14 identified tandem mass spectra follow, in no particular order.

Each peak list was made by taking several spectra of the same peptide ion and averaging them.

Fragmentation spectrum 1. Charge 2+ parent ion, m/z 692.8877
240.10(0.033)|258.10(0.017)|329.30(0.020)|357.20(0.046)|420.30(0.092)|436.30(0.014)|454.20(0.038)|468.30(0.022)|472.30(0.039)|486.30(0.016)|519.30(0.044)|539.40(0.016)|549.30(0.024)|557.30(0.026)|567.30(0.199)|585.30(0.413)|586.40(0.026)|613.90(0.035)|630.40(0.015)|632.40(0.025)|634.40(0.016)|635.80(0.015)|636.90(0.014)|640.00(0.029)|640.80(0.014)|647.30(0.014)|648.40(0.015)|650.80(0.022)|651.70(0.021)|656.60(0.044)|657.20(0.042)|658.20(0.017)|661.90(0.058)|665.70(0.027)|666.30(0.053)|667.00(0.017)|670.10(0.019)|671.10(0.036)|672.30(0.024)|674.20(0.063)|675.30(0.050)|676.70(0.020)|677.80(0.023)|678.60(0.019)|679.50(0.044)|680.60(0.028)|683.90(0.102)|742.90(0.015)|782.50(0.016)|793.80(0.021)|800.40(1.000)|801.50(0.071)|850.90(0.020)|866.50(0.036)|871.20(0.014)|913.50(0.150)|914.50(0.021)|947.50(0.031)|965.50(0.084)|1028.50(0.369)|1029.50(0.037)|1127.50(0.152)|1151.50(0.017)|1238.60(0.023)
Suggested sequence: GTVVDIPALVDASK
Match confidence: 99%
Bond coverage: 9 of 13
Assignments: 240.10 [b3-H2O] | 258.10 [b3] | 329.30 [a4] | 357.20 [b4] | 420.30 [y4] | 454.20 [b5-H2O] | 472.30 [b5] | 519.30 [y5] | 557.30 [a6] | 567.30 [b6-H2O] | 585.30 [b6] | 586.40 [b6+i] | 613.90 [y12²⁺] | 632.40 [y6] | 683.90 [prec-H2O²⁺] | 800.40 [y8] | 801.50 [y8+i] | 866.50 [b9] | 913.50 [y9] | 914.50 [y9+i] | 947.50 [b10-H2O] | 965.50 [b10] | 1028.50 [y10] | 1029.50 [y10+i] | 1127.50 [y11] | 1238.60 [b13]

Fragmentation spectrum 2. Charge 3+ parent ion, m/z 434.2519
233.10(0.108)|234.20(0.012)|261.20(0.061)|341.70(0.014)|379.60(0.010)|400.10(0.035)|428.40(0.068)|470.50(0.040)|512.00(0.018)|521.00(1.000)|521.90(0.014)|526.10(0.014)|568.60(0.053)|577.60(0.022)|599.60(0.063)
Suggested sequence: FITAYAAFLKR
Match confidence: 90%
Bond coverage: 3 of 10
Assignments: 233.10 [a2] | 261.20 [b2] | 428.40 [prec-H2O³⁺] | 470.50 [y8²⁺] | 521.00 [y9²⁺] | 577.60 [y10²⁺]

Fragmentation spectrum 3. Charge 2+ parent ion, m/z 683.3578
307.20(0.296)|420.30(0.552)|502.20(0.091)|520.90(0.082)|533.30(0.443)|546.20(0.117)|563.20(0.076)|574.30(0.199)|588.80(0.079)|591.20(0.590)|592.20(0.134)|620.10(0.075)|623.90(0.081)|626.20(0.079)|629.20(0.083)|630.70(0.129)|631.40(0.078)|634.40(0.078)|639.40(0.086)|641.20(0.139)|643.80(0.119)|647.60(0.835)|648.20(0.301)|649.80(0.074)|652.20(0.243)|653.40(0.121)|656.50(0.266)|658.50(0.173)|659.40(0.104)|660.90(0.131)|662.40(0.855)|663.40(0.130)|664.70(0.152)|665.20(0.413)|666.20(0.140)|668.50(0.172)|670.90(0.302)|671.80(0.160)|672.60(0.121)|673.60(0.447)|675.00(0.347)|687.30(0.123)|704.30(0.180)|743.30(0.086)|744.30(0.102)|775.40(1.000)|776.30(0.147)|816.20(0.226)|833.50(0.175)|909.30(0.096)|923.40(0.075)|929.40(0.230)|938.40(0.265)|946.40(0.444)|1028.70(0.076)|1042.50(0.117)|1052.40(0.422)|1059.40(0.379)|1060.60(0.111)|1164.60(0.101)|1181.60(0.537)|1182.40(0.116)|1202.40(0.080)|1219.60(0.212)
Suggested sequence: AIENYIEILC[+57.0215]K
Match confidence: 99%
Bond coverage: 10 of 10
Assignments: 307.20 [y2] | 420.30 [y3] | 533.30 [y4] | 563.20 [a5] | 574.30 [b5-NH3] | 591.20 [b5] | 592.20 [b5+i] | 648.20 [y10²⁺] | 662.40 [y5] | 663.40 [y5+i] | 687.30 [b6-NH3] | 704.30 [b6] | 775.40 [y6] | 776.30 [y6+i] | 833.50 [b7] | 929.40 [b8-NH3] | 938.40 [y7] | 946.40 [b8] | 1042.50 [b9-NH3] | 1052.40 [y8] | 1059.40 [b9] | 1060.60 [b9+i] | 1164.60 [y9-NH3] | 1181.60 [y9] | 1182.40 [y9+i] | 1202.40 [b10-NH3] | 1219.60 [b10]

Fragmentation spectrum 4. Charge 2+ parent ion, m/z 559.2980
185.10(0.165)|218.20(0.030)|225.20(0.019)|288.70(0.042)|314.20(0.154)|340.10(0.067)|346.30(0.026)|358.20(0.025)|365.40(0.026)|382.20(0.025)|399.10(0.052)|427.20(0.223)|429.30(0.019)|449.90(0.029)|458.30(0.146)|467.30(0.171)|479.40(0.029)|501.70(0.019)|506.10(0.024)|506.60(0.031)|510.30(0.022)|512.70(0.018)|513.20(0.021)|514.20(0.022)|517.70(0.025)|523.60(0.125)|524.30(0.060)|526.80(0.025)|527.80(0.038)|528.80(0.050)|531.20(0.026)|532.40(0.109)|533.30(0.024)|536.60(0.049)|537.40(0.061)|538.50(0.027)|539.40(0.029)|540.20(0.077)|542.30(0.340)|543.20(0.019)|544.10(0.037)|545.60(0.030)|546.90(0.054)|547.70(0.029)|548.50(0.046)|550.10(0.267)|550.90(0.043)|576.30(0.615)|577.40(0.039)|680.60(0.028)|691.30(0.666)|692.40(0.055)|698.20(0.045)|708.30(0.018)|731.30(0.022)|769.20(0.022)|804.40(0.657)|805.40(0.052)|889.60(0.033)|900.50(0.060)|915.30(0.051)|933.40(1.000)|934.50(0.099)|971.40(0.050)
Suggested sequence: AIELDPNFAK
Match confidence: 99%
Bond coverage: 7 of 9
Assignments: 185.10 [b2] | 218.20 [y2] | 314.20 [b3] | 427.20 [b4] | 458.30 [y8-H2O²⁺] | 467.30 [y8²⁺] | 523.60 [y9²⁺] | 542.30 [b5] | 543.20 [b5+i] | 550.10 [prec-H2O²⁺] | 576.30 [y5] | 577.40 [y5+i] | 691.30 [y6] | 692.40 [y6+i] | 804.40 [y7] | 805.40 [y7+i] | 900.50 [b8] | 933.40 [y8] | 934.50 [y8+i] | 971.40 [b9]

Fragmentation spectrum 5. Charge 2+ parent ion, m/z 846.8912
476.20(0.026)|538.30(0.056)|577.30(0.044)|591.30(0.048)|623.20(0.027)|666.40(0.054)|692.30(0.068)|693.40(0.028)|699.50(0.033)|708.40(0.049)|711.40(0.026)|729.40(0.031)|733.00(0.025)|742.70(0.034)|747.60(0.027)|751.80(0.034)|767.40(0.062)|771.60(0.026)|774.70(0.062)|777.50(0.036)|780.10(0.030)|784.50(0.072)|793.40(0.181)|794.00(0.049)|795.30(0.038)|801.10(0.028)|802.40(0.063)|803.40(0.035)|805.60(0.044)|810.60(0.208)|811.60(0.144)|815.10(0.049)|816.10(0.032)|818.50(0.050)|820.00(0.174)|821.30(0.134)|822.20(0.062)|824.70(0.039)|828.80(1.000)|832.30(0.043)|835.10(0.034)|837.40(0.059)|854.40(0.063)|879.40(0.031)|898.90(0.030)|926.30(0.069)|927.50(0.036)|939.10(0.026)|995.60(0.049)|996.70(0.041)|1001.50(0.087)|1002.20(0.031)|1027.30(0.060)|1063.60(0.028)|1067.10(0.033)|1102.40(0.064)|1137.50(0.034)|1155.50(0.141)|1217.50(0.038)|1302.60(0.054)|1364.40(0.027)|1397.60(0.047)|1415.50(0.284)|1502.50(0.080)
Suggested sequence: AQEFDTFSTQFLSTA
Match confidence: 99%
Bond coverage: 9 of 14
Assignments: 476.20 [b4] | 538.30 [y5] | 591.30 [b5] | 666.40 [y6] | 692.30 [b6] | 693.40 [b6+i] | 767.40 [y7] | 821.30 [b7-H2O] | 822.20 [b7-H2O+i] | 837.40 [y8-NH3] | 854.40 [y8] | 926.30 [b8] | 1001.50 [y9] | 1137.50 [b10-H2O] | 1155.50 [b10] | 1217.50 [y11] | 1302.60 [b11] | 1397.60 [b12-H2O] | 1415.50 [b12]

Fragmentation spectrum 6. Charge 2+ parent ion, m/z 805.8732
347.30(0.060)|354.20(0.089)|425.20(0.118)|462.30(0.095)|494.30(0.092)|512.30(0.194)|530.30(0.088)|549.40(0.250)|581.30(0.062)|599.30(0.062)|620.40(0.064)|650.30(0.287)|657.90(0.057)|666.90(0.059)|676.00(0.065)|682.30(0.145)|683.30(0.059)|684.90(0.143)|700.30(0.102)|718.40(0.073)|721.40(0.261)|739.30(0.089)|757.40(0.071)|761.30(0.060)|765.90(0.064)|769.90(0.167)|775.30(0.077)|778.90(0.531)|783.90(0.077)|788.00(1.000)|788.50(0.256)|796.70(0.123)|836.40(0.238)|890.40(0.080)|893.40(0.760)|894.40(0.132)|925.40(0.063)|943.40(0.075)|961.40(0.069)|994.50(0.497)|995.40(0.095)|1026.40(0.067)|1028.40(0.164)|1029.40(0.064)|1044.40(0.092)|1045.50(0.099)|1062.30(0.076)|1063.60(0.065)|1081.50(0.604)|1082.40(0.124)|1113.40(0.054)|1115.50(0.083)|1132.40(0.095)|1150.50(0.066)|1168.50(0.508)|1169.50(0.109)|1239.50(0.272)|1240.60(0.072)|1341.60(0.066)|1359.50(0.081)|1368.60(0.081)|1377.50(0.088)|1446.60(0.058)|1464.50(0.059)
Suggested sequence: ELEASSTGDATSDLSK
Match confidence: 99%
Bond coverage: 14 of 15
Assignments: 347.30 [y3] | 354.20 [b3-H2O] | 425.20 [b4-H2O] | 462.30 [y4] | 512.30 [b5-H2O] | 530.30 [b5] | 549.40 [y5] | 599.30 [b6-H2O] | 620.40 [y13²⁺] | 650.30 [y6] | 684.90 [y14²⁺] | 700.30 [b7-H2O] | 718.40 [b7] | 721.40 [y7] | 757.40 [b8-H2O] | 775.30 [b8] | 796.70 [prec-H2O²⁺] | 836.40 [y8] | 890.40 [b9] | 893.40 [y9] | 894.40 [y9+i] | 943.40 [b10-H2O] | 961.40 [b10] | 994.50 [y10] | 995.40 [y10+i] | 1044.40 [b11-H2O] | 1063.60 [y11-H2O] | 1081.50 [y11] | 1082.40 [y11+i] | 1150.50 [y12-H2O] | 1168.50 [y12] | 1169.50 [y12+i] | 1239.50 [y13] | 1240.60 [y13+i] | 1359.50 [b14-H2O] | 1368.60 [y14] | 1377.50 [b14] | 1446.60 [b15-H2O] | 1464.50 [b15]

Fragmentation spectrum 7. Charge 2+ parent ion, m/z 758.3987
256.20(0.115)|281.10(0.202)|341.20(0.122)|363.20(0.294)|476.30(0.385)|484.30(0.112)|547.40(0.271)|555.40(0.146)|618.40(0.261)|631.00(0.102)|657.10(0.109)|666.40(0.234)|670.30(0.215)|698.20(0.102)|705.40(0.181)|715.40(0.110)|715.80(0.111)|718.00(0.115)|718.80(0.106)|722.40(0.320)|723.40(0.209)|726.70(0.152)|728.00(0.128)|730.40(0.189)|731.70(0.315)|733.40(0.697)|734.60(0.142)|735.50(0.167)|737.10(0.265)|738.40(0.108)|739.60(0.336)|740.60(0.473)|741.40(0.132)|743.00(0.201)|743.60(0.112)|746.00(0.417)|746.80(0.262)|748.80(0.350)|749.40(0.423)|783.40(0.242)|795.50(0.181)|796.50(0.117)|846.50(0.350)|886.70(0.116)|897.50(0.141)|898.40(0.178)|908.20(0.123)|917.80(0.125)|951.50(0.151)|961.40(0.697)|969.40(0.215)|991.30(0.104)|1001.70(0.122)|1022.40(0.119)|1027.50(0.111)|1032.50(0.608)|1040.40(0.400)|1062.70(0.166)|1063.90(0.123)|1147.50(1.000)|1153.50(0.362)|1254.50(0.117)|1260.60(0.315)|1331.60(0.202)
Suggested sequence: ALALDADIDAALTDK
Match confidence: 99%
Bond coverage: 12 of 14
Assignments: 256.20 [b3] | 341.20 [a4] | 363.20 [y3] | 476.30 [y4] | 484.30 [b5] | 547.40 [y5] | 555.40 [b6] | 618.40 [y6] | 631.00 [y12²⁺] | 666.40 [y13²⁺] | 670.30 [b7] | 715.40 [y7-H2O] | 733.40 [y7] | 734.60 [y7+i] | 749.40 [prec-H2O²⁺] | 783.40 [b8] | 846.50 [y8] | 898.40 [b9] | 951.50 [b10-H2O] | 961.40 [y9] | 969.40 [b10] | 1022.40 [b11-H2O] | 1032.50 [y10] | 1040.40 [b11] | 1147.50 [y11] | 1153.50 [b12] | 1254.50 [b13] | 1260.60 [y12] | 1331.60 [y13]

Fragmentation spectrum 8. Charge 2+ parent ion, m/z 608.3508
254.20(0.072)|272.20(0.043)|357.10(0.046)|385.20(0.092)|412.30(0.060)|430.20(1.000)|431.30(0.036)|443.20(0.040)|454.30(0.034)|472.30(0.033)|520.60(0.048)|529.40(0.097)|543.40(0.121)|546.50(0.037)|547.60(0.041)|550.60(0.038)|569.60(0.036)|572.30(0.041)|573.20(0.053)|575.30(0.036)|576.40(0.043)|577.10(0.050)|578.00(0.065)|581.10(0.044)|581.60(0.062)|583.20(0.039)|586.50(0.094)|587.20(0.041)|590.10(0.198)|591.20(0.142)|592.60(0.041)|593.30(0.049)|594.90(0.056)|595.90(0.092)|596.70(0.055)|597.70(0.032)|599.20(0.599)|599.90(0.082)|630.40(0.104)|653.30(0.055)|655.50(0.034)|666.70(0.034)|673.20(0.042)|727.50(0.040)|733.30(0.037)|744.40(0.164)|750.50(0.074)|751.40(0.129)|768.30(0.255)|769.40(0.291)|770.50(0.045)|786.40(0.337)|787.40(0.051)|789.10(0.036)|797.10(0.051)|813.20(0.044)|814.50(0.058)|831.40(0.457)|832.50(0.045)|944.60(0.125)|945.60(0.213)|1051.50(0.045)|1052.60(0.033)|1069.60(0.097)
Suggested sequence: ASLLSNSLPSVK
Match confidence: 99%
Bond coverage: 8 of 11
Assignments: 254.20 [b3-H2O] | 272.20 [b3] | 385.20 [b4] | 412.30 [y4-H2O] | 430.20 [y4] | 431.30 [y4+i] | 454.30 [b5-H2O] | 472.30 [b5] | 529.40 [y10²⁺] | 543.40 [y5] | 599.20 [prec-H2O²⁺] | 630.40 [y6] | 744.40 [y7] | 769.40 [b8-NH3] | 770.50 [b8-NH3+i] | 786.40 [b8] | 787.40 [b8+i] | 814.50 [y8-NH3] | 831.40 [y8] | 832.50 [y8+i] | 944.60 [y9] | 1051.50 [b11-H2O] | 1069.60 [b11]

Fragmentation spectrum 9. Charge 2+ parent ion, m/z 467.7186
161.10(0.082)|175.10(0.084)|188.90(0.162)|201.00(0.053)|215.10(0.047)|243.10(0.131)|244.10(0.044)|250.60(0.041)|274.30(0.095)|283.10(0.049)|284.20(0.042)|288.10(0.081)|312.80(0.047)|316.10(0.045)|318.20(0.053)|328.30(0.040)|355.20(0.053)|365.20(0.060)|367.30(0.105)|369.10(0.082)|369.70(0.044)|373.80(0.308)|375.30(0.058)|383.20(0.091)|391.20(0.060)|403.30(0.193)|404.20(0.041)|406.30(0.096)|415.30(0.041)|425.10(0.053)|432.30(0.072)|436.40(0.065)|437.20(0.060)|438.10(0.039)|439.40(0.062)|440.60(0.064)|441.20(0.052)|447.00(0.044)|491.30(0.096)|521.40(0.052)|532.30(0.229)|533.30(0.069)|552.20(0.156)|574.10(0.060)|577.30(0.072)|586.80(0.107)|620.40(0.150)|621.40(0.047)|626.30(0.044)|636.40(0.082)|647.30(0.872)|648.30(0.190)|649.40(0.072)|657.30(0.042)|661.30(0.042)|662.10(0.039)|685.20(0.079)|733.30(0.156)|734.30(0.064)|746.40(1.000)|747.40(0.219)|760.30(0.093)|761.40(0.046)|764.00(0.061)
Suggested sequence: GMVDEEVR
Match confidence: 99%
Bond coverage: 6 of 7
Assignments: 161.10 [a2] | 175.10 [y1] | 274.30 [y2] | 288.10 [b3] | 373.80 [y6²⁺] | 403.30 [y3] | 404.20 [y3+i] | 532.30 [y4] | 533.30 [y4+i] | 647.30 [y5] | 648.30 [y5+i] | 661.30 [b6] | 746.40 [y6] | 747.40 [y6+i] | 760.30 [b7] | 761.40 [b7+i]

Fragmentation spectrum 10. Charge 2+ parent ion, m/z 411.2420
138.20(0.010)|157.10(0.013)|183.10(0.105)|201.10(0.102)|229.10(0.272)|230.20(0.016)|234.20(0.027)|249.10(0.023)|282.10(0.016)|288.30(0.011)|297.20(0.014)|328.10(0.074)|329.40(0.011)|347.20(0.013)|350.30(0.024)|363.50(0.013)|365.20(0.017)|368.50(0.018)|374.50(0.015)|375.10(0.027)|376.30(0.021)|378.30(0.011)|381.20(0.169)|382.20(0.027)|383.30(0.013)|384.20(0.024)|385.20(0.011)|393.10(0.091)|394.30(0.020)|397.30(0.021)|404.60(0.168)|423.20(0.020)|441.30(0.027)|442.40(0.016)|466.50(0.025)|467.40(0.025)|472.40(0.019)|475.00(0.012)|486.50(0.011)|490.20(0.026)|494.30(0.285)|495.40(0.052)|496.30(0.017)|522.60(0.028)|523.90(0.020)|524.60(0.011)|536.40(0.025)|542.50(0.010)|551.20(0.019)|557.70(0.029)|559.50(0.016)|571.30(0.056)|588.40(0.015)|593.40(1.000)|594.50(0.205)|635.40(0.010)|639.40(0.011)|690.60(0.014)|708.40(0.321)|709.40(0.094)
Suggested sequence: IDVLFSK
Match confidence: 99%
Bond coverage: 5 of 6
Assignments: 201.10 [a2] | 229.10 [b2] | 234.20 [y2] | 328.10 [b3] | 381.20 [y3] | 382.20 [y3+i] | 441.30 [b4] | 494.30 [y4] | 495.40 [y4+i] | 571.30 [b5-NH3] | 593.40 [y5] | 594.50 [y5+i] | 708.40 [y6] | 709.40 [y6+i]

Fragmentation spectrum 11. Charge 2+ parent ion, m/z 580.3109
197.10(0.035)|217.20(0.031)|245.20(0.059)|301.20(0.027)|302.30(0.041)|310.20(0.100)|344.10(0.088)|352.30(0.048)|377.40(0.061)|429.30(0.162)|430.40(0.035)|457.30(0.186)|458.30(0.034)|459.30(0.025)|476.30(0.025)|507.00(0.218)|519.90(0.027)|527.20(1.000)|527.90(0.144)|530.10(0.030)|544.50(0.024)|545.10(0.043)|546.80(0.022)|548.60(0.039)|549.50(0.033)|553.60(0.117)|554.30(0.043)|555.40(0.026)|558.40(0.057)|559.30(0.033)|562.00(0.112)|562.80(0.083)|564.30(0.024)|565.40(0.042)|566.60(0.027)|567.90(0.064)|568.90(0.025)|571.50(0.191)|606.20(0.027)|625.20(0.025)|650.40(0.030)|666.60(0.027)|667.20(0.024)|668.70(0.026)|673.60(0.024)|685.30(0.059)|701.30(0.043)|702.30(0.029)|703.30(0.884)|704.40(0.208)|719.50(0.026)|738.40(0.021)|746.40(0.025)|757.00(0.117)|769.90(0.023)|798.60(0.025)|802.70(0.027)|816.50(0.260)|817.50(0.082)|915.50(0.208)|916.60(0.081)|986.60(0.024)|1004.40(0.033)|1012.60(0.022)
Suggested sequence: FPVLPFTTTH
Match confidence: 99%
Bond coverage: 6 of 9
Assignments: 217.20 [a2] | 245.20 [b2] | 344.10 [b3] | 429.30 [a4] | 457.30 [b4] | 507.00 [y9²⁺] | 554.30 [b5] | 571.50 [prec-H2O²⁺] | 606.20 [y5] | 685.30 [y6-H2O] | 701.30 [b6] | 703.30 [y6] | 704.40 [y6+i] | 816.50 [y7] | 817.50 [y7+i] | 915.50 [y8] | 916.60 [y8+i] | 986.60 [b9-H2O] | 1012.60 [y9]

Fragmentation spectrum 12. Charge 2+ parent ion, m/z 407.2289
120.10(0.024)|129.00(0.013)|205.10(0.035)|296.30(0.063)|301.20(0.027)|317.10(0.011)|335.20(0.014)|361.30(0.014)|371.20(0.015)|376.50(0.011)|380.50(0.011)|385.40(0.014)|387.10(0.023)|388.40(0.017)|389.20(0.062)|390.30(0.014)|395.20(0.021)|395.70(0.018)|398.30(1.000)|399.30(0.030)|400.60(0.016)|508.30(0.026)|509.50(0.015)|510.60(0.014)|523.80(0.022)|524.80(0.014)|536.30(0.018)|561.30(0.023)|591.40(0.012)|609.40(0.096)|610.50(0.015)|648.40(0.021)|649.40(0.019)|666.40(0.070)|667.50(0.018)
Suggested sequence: FGTFTLK
Match confidence: 99%
Bond coverage: 3 of 6
Assignments: 205.10 [b2] | 296.30 [y5-H2O²⁺] | 398.30 [prec-H2O²⁺] | 508.30 [y4] | 609.40 [y5] | 610.50 [y5+i] | 648.40 [y6-H2O] | 666.40 [y6]

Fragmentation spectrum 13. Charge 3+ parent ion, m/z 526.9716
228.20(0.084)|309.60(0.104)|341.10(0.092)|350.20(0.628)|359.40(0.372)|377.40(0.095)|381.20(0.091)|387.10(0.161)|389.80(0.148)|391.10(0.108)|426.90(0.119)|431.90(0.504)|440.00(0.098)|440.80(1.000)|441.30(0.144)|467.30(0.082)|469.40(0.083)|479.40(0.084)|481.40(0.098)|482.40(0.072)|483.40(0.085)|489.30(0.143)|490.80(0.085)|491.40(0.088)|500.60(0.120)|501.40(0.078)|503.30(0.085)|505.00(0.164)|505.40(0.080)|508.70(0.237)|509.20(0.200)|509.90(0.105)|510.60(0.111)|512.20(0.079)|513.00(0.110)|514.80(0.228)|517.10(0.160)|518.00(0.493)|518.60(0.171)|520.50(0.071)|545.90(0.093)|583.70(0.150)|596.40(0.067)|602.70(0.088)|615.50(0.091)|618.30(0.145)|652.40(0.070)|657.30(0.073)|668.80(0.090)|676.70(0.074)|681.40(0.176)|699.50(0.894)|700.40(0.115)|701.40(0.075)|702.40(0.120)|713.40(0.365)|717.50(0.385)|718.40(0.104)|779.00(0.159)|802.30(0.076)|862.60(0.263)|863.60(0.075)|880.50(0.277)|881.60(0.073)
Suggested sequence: AHPQALVYPLTVAAK
Match confidence: 99%
Bond coverage: 6 of 14
Assignments: 350.20 [y7²⁺] | 359.40 [b7²⁺] | 431.90 [y8²⁺] | 440.80 [b8²⁺] | 481.40 [y9²⁺] | 489.30 [y5 or b9²⁺] | 505.40 [b5] | 545.90 [b10²⁺] | 596.40 [b11²⁺] | 618.30 [b6] | 699.50 [y7] | 700.40 [y7+i] | 862.60 [y8] | 863.60 [y8+i] | 880.50 [b8] | 881.60 [b8+i]

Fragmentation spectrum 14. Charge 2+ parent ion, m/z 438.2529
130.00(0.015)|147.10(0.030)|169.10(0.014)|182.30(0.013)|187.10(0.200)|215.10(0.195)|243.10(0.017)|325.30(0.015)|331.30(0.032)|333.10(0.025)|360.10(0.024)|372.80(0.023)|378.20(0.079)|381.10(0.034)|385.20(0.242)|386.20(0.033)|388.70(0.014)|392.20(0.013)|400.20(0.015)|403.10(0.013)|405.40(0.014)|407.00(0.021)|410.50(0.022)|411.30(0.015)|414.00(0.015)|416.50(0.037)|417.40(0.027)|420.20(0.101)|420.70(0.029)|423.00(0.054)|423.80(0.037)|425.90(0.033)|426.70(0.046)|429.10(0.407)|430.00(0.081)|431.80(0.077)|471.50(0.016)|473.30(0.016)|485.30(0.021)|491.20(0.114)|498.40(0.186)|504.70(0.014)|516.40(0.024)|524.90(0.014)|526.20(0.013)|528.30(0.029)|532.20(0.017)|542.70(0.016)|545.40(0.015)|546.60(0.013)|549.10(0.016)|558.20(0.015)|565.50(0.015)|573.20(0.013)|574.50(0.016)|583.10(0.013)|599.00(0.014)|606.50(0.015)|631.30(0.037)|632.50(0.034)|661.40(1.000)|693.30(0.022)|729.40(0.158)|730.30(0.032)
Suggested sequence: DVYIPIR
Match confidence: 90%
Bond coverage: 3 of 6
Assignments: 187.10 [a2] | 215.10 [b2] | 331.30 [y5²⁺] | 360.10 [b3-H2O] | 378.20 [b3] | 385.20 [y3] | 386.20 [y3+i] | 429.10 [prec-H2O²⁺] | 491.20 [b4] | 498.40 [y4] | 661.40 [y5]

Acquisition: This one is from Schizosaccharomyces pombe. Fragmentation method: CID. The fragment scans are low resolution (about ±0.5 m/z).